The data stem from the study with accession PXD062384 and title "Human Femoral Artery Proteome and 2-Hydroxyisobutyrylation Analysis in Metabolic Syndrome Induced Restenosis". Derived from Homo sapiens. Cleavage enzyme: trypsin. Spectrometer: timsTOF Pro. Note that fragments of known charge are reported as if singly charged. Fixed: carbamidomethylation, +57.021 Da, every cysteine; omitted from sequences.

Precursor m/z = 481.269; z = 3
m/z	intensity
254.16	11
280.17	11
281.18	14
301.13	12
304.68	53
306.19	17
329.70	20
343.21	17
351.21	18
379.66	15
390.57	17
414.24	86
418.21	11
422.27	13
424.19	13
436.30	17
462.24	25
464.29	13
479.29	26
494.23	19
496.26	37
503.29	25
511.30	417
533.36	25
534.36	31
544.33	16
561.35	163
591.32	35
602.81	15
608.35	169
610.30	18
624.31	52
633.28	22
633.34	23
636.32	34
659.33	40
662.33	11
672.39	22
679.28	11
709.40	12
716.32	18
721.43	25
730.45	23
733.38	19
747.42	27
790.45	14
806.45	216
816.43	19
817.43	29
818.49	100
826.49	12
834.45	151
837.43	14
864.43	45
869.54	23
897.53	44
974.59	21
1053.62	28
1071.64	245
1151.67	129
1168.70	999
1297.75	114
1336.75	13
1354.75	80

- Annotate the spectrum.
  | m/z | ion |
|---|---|
| 343.21 | y3 |
| 414.24 | y4 |
| 511.30 | y5 |
| 608.35 | y6 |
| 304.68 | y6++ |
| 721.43 | y7 |
| 818.49 | y8 |
| 974.59 | y9 |
| 1071.64 | y10 |
| 1168.70 | y11 |
| 1297.75 | y12 |
| 1354.75 | y13 |
| 624.31 | b6 |
| 834.45 | b8 |
| 591.32 | y6-NH3 |
| 1151.67 | y11-NH3 |
| 1336.75 | y13-H2O |
| 816.43 | b8-H2O |
| 817.43 | b8-NH3 |
| 806.45 | a8 |
| 351.21 | internal-PPR |
| 464.29 | internal-PRPL |
| 561.35 | internal-PPRPL |

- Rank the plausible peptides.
  1. SGEPPRPLPPAAPR	confident

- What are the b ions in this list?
  b6 and b8.

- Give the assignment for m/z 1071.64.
  m/z 1071.64 is assigned as y10, that is, the last 10 residues (PRPLPPAAPR), charge 1+.

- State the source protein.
  Latent-transforming growth factor beta-binding protein 2 (LTBP2, Q14767), residues 533 to 546.